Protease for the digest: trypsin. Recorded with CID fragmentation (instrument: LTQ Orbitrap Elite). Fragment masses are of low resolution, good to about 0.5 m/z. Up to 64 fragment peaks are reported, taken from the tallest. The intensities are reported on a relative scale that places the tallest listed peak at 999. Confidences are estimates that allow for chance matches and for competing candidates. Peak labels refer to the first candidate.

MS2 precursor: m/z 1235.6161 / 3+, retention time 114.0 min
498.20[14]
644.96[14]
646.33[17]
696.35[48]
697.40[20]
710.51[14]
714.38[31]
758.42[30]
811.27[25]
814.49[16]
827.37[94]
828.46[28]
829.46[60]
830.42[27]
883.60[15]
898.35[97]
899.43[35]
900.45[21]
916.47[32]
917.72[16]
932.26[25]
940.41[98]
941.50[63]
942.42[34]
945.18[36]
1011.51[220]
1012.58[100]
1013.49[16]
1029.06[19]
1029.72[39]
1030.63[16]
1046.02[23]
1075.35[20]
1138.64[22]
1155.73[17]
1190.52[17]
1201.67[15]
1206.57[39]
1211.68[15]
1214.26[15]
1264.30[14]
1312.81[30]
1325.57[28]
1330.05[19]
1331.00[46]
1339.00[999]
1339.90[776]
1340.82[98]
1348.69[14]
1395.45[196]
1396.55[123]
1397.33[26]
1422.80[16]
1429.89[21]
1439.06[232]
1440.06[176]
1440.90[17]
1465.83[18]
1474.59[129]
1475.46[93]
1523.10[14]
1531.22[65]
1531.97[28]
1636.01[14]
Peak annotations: 758.42: b7, 829.46: b8, 830.42: b8 isotope, 898.35: b9-H2O, 899.43: b9-H2O isotope, 916.47: b9, 932.26: y18^2, 1011.51: b10-H2O, 1012.58: b10-H2O isotope, 1029.72: b10, 1030.63: b10 isotope, 1339.00: y25^2, 1395.45: y26^2, 1429.89: y27-H2O^2, 1439.06: y27^2, 1474.59: y28^2
Best match: AAIEEMLASLPAEWCNIDILVNNAGLALGMEPAHK
How sure: highly likely
Calculated monoisotopic mass: 3703.8412 Da; Share of listed intensity explained: 48%; Cleavages seen: 5 of 34; Precursor neutral mass: 3703.826 Da